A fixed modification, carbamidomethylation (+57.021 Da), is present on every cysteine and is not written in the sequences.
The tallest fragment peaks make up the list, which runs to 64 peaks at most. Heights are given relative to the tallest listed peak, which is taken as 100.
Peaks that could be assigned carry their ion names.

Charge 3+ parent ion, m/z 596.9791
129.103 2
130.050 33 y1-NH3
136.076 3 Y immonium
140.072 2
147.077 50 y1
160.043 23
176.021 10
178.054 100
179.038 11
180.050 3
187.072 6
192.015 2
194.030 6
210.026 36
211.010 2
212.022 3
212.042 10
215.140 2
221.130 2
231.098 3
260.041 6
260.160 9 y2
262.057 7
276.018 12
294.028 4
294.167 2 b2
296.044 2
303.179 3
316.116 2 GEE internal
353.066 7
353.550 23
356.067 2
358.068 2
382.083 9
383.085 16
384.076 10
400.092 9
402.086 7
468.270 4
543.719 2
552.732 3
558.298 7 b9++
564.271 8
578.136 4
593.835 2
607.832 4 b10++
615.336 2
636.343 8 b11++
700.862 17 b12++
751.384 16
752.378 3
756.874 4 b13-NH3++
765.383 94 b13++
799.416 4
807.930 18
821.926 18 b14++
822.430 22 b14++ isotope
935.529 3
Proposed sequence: HRPRPYPPNVGEEIQ, probability 99%
Monoisotopic mass: 1787.9067 Da | Explained intensity: 40% | Cleavages seen: 7 of 14 | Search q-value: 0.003 | Protein: Fibronectin (FN1, P02751) | Protein's organism: Homo sapiens | Measured neutral mass: 1787.915 Da

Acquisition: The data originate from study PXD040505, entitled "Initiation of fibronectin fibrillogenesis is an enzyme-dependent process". The biological source of the sample is Homo sapiens. Proteins reduced with DTT, alkylated with iodoacetamide, trypsin digested in solution or in gel; C18 desalting; reverse-phase nanoLC on a Reprosil capillary; Q Exactive Plus or HF, positive mode, top 10 or top 18 HCD; MaxQuant or Andromeda search with lysine oxidation as a variable modification. Proteolytic enzyme: trypsin. Ion dissociation was performed by HCD.